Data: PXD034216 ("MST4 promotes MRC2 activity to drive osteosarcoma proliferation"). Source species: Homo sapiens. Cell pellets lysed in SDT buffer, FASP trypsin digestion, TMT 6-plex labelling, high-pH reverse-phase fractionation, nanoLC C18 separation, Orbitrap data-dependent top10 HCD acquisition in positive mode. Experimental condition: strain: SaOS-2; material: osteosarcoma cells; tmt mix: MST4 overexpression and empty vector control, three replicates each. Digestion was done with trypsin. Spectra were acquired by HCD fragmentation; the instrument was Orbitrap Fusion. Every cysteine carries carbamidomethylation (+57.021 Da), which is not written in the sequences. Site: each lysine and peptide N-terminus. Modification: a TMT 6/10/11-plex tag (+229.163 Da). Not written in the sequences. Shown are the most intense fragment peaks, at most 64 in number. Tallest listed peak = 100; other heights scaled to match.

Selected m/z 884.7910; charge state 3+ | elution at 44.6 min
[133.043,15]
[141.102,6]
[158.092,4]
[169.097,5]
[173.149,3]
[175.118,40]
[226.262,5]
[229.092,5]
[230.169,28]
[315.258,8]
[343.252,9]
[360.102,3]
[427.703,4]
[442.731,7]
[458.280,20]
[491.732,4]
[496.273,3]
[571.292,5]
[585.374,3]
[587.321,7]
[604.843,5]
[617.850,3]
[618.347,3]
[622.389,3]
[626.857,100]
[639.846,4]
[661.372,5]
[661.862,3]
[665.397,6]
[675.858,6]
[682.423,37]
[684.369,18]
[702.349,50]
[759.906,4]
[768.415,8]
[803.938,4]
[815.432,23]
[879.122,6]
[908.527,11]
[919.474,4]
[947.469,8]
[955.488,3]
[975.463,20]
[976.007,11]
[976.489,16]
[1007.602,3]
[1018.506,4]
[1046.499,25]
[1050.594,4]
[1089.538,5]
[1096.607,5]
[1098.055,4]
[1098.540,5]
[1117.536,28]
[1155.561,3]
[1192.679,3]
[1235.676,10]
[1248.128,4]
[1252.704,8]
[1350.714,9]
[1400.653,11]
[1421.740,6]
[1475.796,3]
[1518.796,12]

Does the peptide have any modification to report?
Yes, list deamidation on N11.

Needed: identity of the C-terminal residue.
That is arginine (R).

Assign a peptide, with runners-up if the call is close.
LDEDLCAAPAN[Deamidated]GGNVSRPPVTLR
Confidence: 99%
Alternative assignments: none close

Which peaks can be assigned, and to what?
  626.857 y_12 2+
  702.349 b_4
  175.118 y_1
  682.423 y_6
  230.169 tag ion
  1117.536 b_8
  1046.499 b_7
  815.432 b_5
  975.463 b_6
  458.280 b_2
  684.369 y_13 2+
  133.043 immonium C(cam)
  1518.796 y_15-NH3
  1400.653 b_11
  976.007 y_19 2+
  908.527 y_8-NH3
  1235.676 y_12-NH3
  343.252 b_1
  1350.714 y_13-NH3
  768.415 y_15 2+
  947.469 a_6
  1252.704 y_12
  315.258 a_1
  587.321 b_3
  675.858 y_13-NH3 2+
  665.397 y_6-NH3
  879.122 precursor-NH3 3+
  141.102 int AP-CO
  1421.740 y_14-NH3
  1089.538 y_21-NH3 2+
  169.097 int AP
  229.092 int GGN
  919.474 y_18 2+
  759.906 y_15-NH3 2+
  1018.506 a_7
  158.092 y_1-NH3
  803.938 y_16 2+
  618.347 y_12-NH3 2+
  585.374 y_5
  1007.602 y_9-NH3
  1155.561 y_22 2+
  617.850 y_12-H2O 2+
  360.102 int DED

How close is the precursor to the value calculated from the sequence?
Theory gives m/z 884.7919; the error is then -1.1 ppm.

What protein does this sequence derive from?
Poly(rC)-binding protein 4 (PCBP4, P57723), residues 83 to 105.